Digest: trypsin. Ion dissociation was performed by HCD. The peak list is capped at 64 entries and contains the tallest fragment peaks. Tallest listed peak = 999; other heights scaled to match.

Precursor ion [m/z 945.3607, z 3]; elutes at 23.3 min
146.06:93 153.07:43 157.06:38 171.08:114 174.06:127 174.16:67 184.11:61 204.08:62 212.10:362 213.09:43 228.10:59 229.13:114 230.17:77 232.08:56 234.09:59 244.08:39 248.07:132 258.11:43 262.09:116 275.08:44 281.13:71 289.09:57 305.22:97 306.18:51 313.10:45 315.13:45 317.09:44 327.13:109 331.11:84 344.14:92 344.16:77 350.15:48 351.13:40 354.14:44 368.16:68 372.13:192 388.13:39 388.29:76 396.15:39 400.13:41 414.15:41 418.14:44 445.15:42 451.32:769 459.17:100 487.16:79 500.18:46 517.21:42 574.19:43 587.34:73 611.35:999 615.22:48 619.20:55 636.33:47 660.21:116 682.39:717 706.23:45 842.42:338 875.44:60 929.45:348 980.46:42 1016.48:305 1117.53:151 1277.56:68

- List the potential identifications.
  [Acetyl]-MDPNC[Carbamidomethyl]SC[Carbamidomethyl]STGGSC[Carbamidomethyl]TC[Carbamidomethyl]TSSC[Carbamidomethyl]AC[Carbamidomethyl]K[TMTpro]
Estimated confidence: very high, 99%

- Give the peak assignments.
  y1 (451.32), y2 (611.35), y2++ (306.18), y3 (682.39), y4 (842.42), y5 (929.45), y6 (1016.48), y7 (1117.53), y8 (1277.56), b1 (174.06), b2 (289.09), b4 (500.18), b5 (660.21), a1 (146.06), int PN-CO (184.11), int C[Carbamidomethyl]A-CO (204.08), int PN (212.10), int DP (213.09), int C[Carbamidomethyl]A (232.08), int C[Carbamidomethyl]T-CO (234.09), int C[Carbamidomethyl]T-H2O (244.08), int C[Carbamidomethyl]S (248.07), int C[Carbamidomethyl]T (262.09), int NC[Carbamidomethyl] (275.08), int DPN (327.13), int PNC[Carbamidomethyl] (372.13), int PNC[Carbamidomethyl]S (459.17), int DPNC[Carbamidomethyl] (487.16), int PNC[Carbamidomethyl]SC[Carbamidomethyl] (619.20), int PNC[Carbamidomethyl]SC[Carbamidomethyl]S (706.23), intact tag (305.22)

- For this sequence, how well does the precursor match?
  The theoretical m/z is 945.3584, which gives an error of +2.4 ppm.

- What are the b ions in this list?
  b1, b2, b4 and b5.

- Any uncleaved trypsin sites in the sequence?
  There are none.

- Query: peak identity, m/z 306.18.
  Assignment for m/z 306.18: y2++, i.e. the last 2 residues (CK), charge 2+.